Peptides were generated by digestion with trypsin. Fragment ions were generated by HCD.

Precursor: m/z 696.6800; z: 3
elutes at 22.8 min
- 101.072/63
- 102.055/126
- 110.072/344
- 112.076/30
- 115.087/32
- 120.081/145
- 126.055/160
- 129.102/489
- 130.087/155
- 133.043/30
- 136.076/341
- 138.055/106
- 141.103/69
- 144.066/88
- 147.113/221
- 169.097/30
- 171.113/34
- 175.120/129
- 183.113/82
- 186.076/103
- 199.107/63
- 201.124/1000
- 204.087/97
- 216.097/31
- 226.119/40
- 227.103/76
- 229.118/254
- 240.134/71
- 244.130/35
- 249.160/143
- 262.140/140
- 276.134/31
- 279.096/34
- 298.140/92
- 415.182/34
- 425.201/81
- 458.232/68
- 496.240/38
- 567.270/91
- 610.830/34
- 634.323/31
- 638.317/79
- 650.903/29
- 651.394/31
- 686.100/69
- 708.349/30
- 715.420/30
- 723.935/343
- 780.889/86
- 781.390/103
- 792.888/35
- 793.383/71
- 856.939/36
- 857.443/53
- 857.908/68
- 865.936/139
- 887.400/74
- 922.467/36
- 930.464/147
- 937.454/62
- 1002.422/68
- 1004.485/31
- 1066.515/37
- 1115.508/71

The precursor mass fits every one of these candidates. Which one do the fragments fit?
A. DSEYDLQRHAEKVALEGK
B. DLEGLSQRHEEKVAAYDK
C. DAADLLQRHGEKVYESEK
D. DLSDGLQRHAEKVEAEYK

(B)
Count of matched b and y ions: 1 for A, 10 for B, 1 for C and 3 for D.

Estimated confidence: very high
Ions assigned:
147.11	y1+
262.14	y2+
425.20	y3+
496.24	y4+
567.27	y5+
780.89	y13++
865.94	y15++
930.46	y16++
229.12	b2+
415.18	b4+
129.10	y1-H2O+
130.09	y1-NH3+
244.13	y2-H2O+
856.94	y15-H2O++
201.12	a2+
171.11	int(GL)
216.10	int(SQ)
279.10	int(YD)
101.07	Q immonium
102.06	E immonium
110.07	H immonium
136.08	Y immonium
781.39	y13++ isotope
857.44	y15-H2O++ isotope